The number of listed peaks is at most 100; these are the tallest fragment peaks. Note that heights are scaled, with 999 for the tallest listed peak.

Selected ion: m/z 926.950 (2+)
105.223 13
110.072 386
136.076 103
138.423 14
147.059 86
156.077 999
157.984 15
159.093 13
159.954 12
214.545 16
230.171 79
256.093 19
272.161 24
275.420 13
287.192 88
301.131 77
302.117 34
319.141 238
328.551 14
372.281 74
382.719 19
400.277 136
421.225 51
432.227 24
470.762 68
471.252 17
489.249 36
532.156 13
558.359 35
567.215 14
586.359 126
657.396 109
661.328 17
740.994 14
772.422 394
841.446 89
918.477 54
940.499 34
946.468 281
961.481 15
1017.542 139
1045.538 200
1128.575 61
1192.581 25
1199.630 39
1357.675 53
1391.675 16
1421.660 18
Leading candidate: [TMT6plex]-GLWADC[Propionamide]VM[Oxidation]ATGLYH [99%]
Elemental formula: C80[13C]4H126N19[15N]O23S2; Cleavages seen: 12 of 13; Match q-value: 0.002; Protein: Claudin-11 (Cldn11, Q60771); Location: 51-64; Organism: Mus musculus; Precursor neutral mass: 1851.885 Da; Peptide ends: one end was not made by the enzyme; Order not fixed by the main ion series: A9-T10
Peaks accounted for: imm H at 110.072, imm Y at 136.076, y1 at 156.077, imm W at 159.093, whole tag at 230.171, int. TGL at 272.161, b1 at 287.192, y2-H2O at 301.131, y2 at 319.141, a2 at 372.281, b2 at 400.277, y3 at 432.227, y4 at 489.249, a3 at 558.359, b3 at 586.359, b4 at 657.396, y6 at 661.328, b5 at 772.422, a6 at 918.477, b6 at 946.468, a7 at 1017.542, b7 at 1045.538, b8-CH4SO at 1128.575, b8 at 1192.581, b11-CH4SO at 1357.675

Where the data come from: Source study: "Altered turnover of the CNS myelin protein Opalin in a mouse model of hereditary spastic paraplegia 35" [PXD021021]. Sampled organism(s): Mus musculus. Recorded for this sample: material: brain myelin; mixed conditions: wild type and FA2H knockout at 6, 13 and 17 months. enzyme=trypsin. Acquisition was done on LTQ Orbitrap Velos. Peaks come from MaxQuant's processed lists, in which most multiply charged fragments are given as 1+.